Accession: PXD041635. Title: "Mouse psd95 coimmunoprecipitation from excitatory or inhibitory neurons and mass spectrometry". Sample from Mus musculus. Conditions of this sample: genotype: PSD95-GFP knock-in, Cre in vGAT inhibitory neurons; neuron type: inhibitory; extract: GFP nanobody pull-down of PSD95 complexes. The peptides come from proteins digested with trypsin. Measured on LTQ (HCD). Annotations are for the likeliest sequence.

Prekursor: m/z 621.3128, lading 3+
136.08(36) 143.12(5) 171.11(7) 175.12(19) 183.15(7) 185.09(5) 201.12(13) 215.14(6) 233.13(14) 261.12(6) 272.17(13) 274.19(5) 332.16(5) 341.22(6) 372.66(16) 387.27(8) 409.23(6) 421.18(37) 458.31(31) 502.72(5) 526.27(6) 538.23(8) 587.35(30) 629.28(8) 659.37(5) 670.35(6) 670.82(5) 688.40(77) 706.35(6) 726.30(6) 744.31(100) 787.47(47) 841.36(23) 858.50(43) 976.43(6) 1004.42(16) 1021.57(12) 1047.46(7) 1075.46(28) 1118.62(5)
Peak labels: [(175.12, "y1"), (274.19, "y2"), (387.27, "y3"), (458.31, "y4"), (587.35, "y5"), (688.40, "y6"), (787.47, "y7"), (858.50, "y8"), (1021.57, "y9"), (1118.62, "y10"), (526.27, "b5"), (629.28, "b6"), (744.31, "b7"), (372.66, "b7++"), (841.36, "b8"), (421.18, "b8++"), (1004.42, "b9"), (502.72, "b9++"), (1075.46, "b10"), (538.23, "b10++"), (726.30, "b7-H2O"), (976.43, "a9"), (143.12, "int AV-CO"), (171.11, "int AV"), (185.09, "int PS"), (201.12, "int VT"), (233.13, "int PY-CO"), (261.12, "int PY"), (332.16, "int PYA"), (136.08, "immonium Y")]
Candidates:
  RPSANCDPYAVTEAIVR 99%
Elemental formula: C79H128N24O26S; Precursor error: +0.7 ppm; Cleavages seen: 12 of 16; Stretches of unproven order: R1-N5